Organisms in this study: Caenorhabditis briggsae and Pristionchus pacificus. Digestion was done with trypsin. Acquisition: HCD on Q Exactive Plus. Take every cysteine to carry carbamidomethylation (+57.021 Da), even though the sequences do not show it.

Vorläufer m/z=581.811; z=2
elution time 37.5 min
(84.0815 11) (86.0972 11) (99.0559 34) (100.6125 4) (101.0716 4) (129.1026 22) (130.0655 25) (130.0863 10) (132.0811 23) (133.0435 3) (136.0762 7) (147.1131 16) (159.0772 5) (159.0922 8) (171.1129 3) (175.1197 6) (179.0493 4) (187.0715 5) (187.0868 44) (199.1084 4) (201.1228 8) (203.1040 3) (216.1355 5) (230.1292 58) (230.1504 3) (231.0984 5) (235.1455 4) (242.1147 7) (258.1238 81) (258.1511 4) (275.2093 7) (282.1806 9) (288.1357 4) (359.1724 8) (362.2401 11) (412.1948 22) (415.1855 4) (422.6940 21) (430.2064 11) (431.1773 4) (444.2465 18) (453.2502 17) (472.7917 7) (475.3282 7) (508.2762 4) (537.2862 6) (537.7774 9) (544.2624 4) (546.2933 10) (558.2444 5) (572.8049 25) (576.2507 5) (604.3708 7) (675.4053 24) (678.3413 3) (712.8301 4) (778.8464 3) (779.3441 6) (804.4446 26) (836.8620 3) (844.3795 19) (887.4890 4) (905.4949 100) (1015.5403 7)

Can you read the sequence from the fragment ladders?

The precursor sits at m/z 581.811 with charge 2+, so the neutral mass is 1161.607 Da.

The y-ion series, read from the C-terminus, with a start of 19.018 (water plus a proton):
y1 147.1131: +128.0953 = K
y2 275.2093: +128.0962 = K
y3 362.2401: +87.0308 = S
y4 475.3282: +113.0881 = L/I
y5 604.3708: +129.0426 = E
y6 675.4053: +71.0345 = A
y7 804.4446: +129.0393 = E
y8 905.4949: +101.0503 = T
What remains between the final y ion and the whole peptide (MH+)? 257.12 = a gap that may be A + W, or E + K, or E + Q (this step gives no order)

b ions in order from the N-terminus, measured from a proton (1.007):
b2 258.1238: +257.1165 = a gap that may be A + W, or E + Q (this step gives no order)
b3 359.1724: +101.0486 = T

So far the sequence reads <gap 257.1165>TEAELSKK, with masses in place of the unread parts. L stands for leucine or isoleucine, which have the same mass.

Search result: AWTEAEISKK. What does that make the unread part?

257.1165 Da is AW, whose residues add up to 257.116.
Calculated mass 1161.603 Da; observed 1161.607 Da.

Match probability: 99%
What each peak is: 147.1131 -> y1; 275.2093 -> y2; 362.2401 -> y3; 475.3282 -> y4; 604.3708 -> y5; 675.4053 -> y6; 804.4446 -> y7; 905.4949 -> y8; 453.2502 -> y8^2; 546.2933 -> y9^2; 258.1238 -> b2; 359.1724 -> b3; 129.1026 -> y1-18; 130.0863 -> y1-17; 887.4890 -> y8-18; 444.2465 -> y8-18^2; 537.2862 -> y9-18^2; 537.7774 -> y9-17^2; 230.1292 -> a2; 572.8049 -> precursor-18^2; 201.1228 -> int(IS); 203.1040 -> int(TE-28); 216.1355 -> int(SK); 231.0984 -> int(TE); 288.1357 -> int(WT); 431.1773 -> int(TEAE); 84.0815 -> Imm-K-17; 86.0972 -> Imm-L/I; 159.0922 -> Imm-W